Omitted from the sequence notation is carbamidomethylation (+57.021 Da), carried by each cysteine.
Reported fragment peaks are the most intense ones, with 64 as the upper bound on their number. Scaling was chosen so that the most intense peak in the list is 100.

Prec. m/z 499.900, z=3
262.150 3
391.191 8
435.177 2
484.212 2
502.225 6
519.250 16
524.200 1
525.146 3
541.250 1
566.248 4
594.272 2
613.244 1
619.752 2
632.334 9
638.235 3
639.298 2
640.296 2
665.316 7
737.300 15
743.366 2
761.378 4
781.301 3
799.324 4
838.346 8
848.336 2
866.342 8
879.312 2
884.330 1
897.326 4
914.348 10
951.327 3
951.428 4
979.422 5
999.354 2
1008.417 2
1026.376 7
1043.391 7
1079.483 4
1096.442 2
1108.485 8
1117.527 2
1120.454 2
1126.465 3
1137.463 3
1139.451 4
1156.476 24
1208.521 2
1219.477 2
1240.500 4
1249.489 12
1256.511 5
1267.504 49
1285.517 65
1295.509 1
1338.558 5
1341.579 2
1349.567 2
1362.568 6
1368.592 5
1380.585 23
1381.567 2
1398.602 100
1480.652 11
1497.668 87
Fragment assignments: 262.150 (y2), 391.191 (y3), 502.225 (y4-NH3), 519.250 (y4), 632.334 (y5), 737.300 (b6), 743.366 (y6-H2O), 761.378 (y6), 838.346 (a7), 848.336 (b7-H2O), 866.342 (b7), 897.326 (y7-NH3), 914.348 (y7), 951.428 (a8), 979.422 (b8), 1026.376 (y8-NH3), 1043.391 (y8), 1139.451 (y9-NH3), 1156.476 (y9), 1219.477 (b10-NH3), 1267.504 (y10-H2O), 1285.517 (y10), 1380.585 (y11-H2O), 1381.567 (y11-NH3), 1398.602 (y11), 1497.668 (prec)
Peptide candidates:
#1 VLELEDELQESR, carrying a potassium ion in place of a proton (+37.956 Da) at an undetermined site 0.90
From protein: Golgin subfamily A member 3 (GOLGA3, Q08378); Protein positions: 1083-1094; Protein's organism: Homo sapiens

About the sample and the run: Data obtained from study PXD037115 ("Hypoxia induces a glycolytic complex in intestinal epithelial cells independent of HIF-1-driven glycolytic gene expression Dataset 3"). organism=Homo sapiens. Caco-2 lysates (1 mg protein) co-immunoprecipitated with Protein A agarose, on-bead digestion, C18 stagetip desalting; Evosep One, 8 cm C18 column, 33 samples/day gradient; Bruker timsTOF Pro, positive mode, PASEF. Sample conditions: strain: Caco-2; material: cells. Peptides were generated by digestion with trypsin. Charge deconvolution was applied to those fragments whose charge was readable.